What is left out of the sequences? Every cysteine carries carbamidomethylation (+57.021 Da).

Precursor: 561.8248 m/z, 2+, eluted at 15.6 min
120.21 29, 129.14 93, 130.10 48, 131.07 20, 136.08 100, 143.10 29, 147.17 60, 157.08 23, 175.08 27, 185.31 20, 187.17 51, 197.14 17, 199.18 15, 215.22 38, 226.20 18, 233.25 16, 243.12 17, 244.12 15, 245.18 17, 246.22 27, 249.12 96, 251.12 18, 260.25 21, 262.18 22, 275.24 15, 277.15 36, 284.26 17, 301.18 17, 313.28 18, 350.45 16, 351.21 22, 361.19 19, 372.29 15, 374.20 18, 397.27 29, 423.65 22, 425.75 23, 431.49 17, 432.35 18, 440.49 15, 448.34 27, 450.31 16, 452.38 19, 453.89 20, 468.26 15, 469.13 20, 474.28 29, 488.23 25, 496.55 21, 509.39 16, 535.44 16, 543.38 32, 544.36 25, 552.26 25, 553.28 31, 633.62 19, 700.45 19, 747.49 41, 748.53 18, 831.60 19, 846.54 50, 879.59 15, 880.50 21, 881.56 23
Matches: {"YLVNHVHIK": 0.99}
Calculated mass: 1121.6346 Da
Mass error: +0.4 ppm
Explained intensity: 29%
Backbone bonds with an ion: 5 of 8
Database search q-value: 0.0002
Measured neutral mass: 1121.635 Da
Residues whose order the peaks leave open: Y1-L2, N4-V6
Identified fragments: {"y1 +K": 147.17, "y2 +I": 260.25, "y3 +H": 397.27, "y6 +NHV": 747.49, "y6++": 374.20, "y7 +V": 846.54, "b2 +YL": 277.15, "y1-H2O": 129.14, "a2": 249.12, "p-H2O++": 553.28, "y6 M+1": 748.53}

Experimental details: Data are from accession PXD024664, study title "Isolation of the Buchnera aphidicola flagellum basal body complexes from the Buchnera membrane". Sample source (organism): Buchnera aphidicola str. APS (Acyrthosiphon pisum). Conditions of this sample: strain: APS (symbiont of Acyrthosiphon pisum); material: Buchnera cells isolated from pea aphids; host: Acyrthosiphon pisum line LSR1, 4th instar. The protease used was trypsin. Instrument of acquisition: Orbitrap Fusion. Fragment m/z values are accurate only to about 0.5.